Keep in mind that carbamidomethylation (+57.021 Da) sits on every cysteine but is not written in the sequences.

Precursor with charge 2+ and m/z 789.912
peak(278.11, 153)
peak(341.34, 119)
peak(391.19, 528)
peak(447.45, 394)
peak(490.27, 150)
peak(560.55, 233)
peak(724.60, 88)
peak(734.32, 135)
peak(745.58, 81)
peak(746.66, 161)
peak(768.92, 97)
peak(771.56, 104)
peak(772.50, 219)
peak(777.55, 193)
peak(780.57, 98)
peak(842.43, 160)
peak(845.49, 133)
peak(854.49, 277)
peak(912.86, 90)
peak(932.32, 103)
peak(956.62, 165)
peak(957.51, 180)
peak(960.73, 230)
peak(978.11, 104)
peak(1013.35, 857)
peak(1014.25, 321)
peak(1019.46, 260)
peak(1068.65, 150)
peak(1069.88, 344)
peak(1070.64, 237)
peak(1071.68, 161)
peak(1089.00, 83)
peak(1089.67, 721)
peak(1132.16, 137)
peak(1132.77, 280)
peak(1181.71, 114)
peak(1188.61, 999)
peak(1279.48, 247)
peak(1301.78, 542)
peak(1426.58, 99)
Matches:
- NYIVEDGDIIFFK(+6.02) (prob. 0.99)
Modified residues: a heavy SILAC label on K13
Calculated mass: 1577.8073 Da
Explained intensity: 53%
Bond coverage: 9 of 12
Taxon: Mus musculus
Residues whose order the peaks leave open: N1-Y2, G7-I9
Peak annotations: 447.45 y3, 560.55 y4, 845.49 y7, 960.73 y8, 1089.67 y9, 1188.61 y10, 1301.78 y11, 278.11 b2, 391.19 b3, 490.27 b4, 734.32 b6, 1019.46 b9, 1132.77 b10, 1279.48 b11, 1426.58 b12, 771.56 y6-NH3

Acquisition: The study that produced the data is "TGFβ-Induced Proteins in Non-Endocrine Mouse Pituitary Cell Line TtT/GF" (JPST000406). The sample was obtained from Mus musculus. Proteolytic enzyme: trypsin. MS/MS acquired on LTQ Orbitrap. The fragment scans are low resolution (about ±0.5 m/z).